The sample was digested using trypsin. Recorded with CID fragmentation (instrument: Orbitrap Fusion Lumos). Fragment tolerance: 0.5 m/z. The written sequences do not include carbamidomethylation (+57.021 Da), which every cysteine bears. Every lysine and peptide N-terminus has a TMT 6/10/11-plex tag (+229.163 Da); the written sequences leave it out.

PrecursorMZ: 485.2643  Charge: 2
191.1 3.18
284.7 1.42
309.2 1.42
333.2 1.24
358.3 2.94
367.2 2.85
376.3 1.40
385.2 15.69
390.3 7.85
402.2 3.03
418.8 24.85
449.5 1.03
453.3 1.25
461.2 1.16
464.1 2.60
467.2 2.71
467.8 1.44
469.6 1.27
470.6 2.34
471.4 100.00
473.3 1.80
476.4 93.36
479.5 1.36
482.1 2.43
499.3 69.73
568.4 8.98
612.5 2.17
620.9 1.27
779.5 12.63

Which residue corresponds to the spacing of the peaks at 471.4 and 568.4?
It works out to 97.0, which fits proline (P) (residue mass 97.1).

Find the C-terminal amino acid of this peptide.
Aspartate, symbol D.

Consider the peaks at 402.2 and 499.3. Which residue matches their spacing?
Observed difference: 97.1. Matching residue: proline (P). Residue mass: 97.1.

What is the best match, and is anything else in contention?
QLPPNGD
How sure: 0.98

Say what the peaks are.
191.1 y2, 358.3 b1, 385.2 y4-NH3, 402.2 y4, 471.4 b2, 476.4 precursor-H2O++, 499.3 y5, 568.4 b3, 612.5 y6, 779.5 b5

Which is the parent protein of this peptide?
Far upstream element-binding protein 2 (KHSRP, Q92945), residues 463 to 469.